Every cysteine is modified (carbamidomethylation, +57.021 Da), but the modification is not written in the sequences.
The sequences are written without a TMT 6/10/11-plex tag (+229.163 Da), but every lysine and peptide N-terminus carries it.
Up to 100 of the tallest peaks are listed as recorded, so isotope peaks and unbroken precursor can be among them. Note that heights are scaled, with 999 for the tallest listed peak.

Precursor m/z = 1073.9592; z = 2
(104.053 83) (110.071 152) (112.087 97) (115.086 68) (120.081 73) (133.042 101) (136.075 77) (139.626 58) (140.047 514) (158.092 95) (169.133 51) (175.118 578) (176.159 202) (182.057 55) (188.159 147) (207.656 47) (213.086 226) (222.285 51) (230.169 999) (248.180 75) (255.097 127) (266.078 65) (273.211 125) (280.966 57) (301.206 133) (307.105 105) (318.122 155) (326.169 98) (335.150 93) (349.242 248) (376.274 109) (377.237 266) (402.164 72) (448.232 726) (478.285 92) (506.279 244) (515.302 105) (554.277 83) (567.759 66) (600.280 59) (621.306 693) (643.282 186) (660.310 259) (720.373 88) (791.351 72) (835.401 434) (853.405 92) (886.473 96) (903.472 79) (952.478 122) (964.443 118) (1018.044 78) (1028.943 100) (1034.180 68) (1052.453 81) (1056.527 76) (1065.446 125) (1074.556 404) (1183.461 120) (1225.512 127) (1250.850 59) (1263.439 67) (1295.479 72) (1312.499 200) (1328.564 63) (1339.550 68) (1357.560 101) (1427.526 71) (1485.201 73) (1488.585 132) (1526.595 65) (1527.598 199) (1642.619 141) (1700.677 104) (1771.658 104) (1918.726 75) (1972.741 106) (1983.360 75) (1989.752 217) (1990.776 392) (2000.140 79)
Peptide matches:
#1 FEDVN(deam)ECTMMPDLCR	near certain
Chemical formula: C85[13C]4H140N21[15N]O31S4
Share of listed intensity explained: 54%
Protein: Uncharacterized protein (NEMVEDRAFT_v1g212, A7SBZ1)
Neutral mass: 2145.904 Da
Residues the ladder does not order: C7-T8, P11-D12
Assignments: [(175.118, "y1"), (335.150, "y2"), (448.232, "y3"), (660.310, "y5"), (791.351, "y6"), (1183.461, "y9"), (1312.499, "y10"), (1427.526, "y11"), (1526.595, "y12"), (377.237, "b1"), (506.279, "b2"), (621.306, "b3"), (720.373, "b4"), (835.401, "b5"), (964.443, "b6"), (1225.512, "b8"), (158.092, "y1-NH3"), (318.122, "y2-NH3"), (643.282, "y5-NH3"), (1295.479, "y10-NH3"), (349.242, "a1"), (478.285, "a2"), (1065.446, "precursor-NH3(2+)"), (213.086, "internal-PD"), (326.169, "internal-PDL"), (104.053, "imm. M"), (112.087, "imm. R-NH3"), (120.081, "imm. F"), (133.042, "imm. C(cam)"), (230.169, "tag ion")]

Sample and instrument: Organism: Nematostella vectensis. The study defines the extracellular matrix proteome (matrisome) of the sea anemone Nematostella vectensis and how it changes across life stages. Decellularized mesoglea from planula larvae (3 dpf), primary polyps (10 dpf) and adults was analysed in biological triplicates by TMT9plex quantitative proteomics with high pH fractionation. Sample details: material: decellularized mesoglea (extracellular matrix). The peptides result from digestion with trypsin. The experiment used Q Exactive as its mass spectrometer.